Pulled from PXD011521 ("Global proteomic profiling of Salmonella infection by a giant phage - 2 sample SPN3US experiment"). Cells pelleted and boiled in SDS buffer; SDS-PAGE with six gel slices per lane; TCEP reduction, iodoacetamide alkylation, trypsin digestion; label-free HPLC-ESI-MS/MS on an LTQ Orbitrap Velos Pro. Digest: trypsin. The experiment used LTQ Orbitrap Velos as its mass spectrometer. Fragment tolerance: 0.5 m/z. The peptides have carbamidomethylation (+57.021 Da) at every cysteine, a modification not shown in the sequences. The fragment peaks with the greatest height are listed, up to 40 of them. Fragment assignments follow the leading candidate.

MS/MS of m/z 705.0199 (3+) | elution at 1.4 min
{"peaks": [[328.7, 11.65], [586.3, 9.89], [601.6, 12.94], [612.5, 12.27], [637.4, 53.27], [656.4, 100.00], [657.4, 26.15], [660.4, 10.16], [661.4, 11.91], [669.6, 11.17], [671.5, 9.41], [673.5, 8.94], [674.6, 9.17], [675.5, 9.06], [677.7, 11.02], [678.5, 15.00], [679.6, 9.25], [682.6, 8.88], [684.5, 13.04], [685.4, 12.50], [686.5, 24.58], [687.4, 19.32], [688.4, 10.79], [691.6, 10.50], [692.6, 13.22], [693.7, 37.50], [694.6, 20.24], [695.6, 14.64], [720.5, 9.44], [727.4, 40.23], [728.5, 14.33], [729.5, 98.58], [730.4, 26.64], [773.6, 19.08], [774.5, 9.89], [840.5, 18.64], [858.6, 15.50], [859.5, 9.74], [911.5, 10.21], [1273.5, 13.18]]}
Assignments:
| m/z | ion |
|---|---|
| 656.4 | y6 |
| 328.7 | y6(2+) |
| 727.4 | y7 |
| 840.5 | y8 |
| 911.5 | y9 |
| 601.6 | b12(2+) |
| 1273.5 | b13 |
| 637.4 | b13(2+) |
| 693.7 | b14(2+) |
| 729.5 | b15(2+) |
| 720.5 | b15-H2O(2+) |
| 657.4 | y6 13C |
| 728.5 | y7 13C |
Possible identities:
- GPIDNDGFSAVEAIAPGVIDR: high
PTMs: none
Mass error: -5.1 ppm
Explained intensity: 56%
Cleavages seen: 4 of 20
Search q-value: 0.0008
Order not fixed by the main ion series: G1-E12, P16-R21